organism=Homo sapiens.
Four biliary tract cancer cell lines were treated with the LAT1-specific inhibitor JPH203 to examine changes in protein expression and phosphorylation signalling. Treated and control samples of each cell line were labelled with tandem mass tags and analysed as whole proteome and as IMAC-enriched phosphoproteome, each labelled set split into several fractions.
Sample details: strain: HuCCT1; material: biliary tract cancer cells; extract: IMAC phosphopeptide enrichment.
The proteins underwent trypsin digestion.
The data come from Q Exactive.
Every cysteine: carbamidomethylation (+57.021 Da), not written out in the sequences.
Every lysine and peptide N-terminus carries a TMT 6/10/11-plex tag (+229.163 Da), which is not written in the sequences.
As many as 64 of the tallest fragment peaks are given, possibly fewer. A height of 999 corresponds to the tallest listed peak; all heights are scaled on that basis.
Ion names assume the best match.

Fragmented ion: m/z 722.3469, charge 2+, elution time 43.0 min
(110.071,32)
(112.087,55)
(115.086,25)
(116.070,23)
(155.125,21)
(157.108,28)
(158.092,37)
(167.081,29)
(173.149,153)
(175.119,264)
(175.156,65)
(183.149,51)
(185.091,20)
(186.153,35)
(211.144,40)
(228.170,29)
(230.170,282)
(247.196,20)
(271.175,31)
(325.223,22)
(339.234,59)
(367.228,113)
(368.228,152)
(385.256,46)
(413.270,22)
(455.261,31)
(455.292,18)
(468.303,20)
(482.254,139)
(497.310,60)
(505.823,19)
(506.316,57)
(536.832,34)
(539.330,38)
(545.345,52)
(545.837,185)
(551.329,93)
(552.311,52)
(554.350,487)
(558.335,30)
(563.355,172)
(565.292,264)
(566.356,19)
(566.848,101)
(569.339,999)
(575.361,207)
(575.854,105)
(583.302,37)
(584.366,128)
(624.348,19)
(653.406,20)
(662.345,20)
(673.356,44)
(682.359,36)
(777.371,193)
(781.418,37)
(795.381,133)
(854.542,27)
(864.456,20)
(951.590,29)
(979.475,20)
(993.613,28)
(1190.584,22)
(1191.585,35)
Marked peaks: 175.119: y(1) +R | 385.256: y(3) +PL | 569.339: y(5) +PS | 781.418: y(7) +PD | 367.228: b(1) +H | 482.254: b(2) +D | 157.108: y(1)-H2O | 158.092: y(1)-NH3 | 271.175: y(2)-NH3 | 368.228: y(3)-NH3 | 455.261: y(4)-NH3 | 551.329: y(5)-H2O | 552.311: y(5)-NH3 | 864.456: y(8)-H3PO4 | 979.475: y(9)-H3PO4 | 565.292: b(3)-H3PO4 | 662.345: b(4)-H3PO4 | 777.371: b(5)-H3PO4 | 339.234: a(1) | 673.356: parent-H3PO4(2+) | 167.081: PS-H2O internal | 183.149: PL-CO internal | 185.091: PS internal | 211.144: PL internal | 110.071: Imm-H | 112.087: Imm-R-NH3 | 230.170: tag ion
Likeliest peptide: HDT[Phospho]PDPSPLR
Certainty: 99%
Formula: C56[13C]4H96N16[15N]O22P
Calculated monoisotopic mass: 1442.6758 Da
Mass error: +2.4 ppm
Intensity explained: 55%
Bonds covered: 6 of 9
Neutral mass: 1442.679 Da